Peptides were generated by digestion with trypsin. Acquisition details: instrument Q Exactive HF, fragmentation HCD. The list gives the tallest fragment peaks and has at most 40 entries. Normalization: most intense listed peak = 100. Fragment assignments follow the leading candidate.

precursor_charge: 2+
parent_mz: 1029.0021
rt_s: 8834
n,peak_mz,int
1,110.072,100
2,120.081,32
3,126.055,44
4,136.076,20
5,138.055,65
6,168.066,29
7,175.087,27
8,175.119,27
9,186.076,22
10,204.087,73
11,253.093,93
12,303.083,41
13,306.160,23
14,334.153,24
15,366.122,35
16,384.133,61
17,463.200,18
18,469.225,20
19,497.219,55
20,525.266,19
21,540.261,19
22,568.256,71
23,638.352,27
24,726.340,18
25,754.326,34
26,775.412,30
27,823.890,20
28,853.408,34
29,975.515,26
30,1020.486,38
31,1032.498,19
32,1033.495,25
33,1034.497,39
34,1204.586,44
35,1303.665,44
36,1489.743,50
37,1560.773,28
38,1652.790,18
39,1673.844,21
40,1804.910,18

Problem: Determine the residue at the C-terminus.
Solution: Lysine [K].

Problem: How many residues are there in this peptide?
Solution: It contains 17 residues.

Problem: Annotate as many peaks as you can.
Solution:
- H immonium, 110.072
- Y immonium, 136.076
- b2, 253.093
- b3-H2O, 366.122
- b3, 384.133
- a4, 469.225
- b4, 497.219
- y4, 525.266
- a5, 540.261
- b5, 568.256
- y5, 638.352
- a6, 726.340
- b6, 754.326
- y6, 775.412
- b14(2+), 823.890
- b7, 853.408
- y8, 975.515
- precursor-NH3(2+), 1020.486
- y10, 1204.586
- y11, 1303.665
- y12, 1489.743
- y13, 1560.773
- y14, 1673.844
- y15, 1804.910

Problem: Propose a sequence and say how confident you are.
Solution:
* HDMLAWVNDSLHLNYTK	0.99

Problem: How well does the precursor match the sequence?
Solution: Taking 1028.9991 as the calculated m/z, the error equals +2.9 ppm.

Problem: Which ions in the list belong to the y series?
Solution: y4, y5, y6, y8, y10, y11, y12, y13, y14 and y15.